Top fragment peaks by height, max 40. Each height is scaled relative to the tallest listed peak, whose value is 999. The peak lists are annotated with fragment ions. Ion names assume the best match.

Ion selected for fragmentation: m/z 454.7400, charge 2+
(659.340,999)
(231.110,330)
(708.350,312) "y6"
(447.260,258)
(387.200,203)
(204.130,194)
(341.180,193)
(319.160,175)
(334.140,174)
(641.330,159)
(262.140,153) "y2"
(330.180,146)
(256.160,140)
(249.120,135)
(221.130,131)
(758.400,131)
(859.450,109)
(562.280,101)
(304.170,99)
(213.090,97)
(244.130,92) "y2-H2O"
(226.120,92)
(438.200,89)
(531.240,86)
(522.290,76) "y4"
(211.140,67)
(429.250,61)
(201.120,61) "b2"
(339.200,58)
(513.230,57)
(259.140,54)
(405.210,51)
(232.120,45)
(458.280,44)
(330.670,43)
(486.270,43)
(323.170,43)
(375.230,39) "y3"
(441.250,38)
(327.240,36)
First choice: SIGEFIDK, probability 65%

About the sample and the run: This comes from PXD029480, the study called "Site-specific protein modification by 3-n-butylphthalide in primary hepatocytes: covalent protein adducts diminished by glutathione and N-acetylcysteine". Sample species: Rattus norvegicus. The peptides come from proteins digested with trypsin. The data come from Q Exactive HF-X.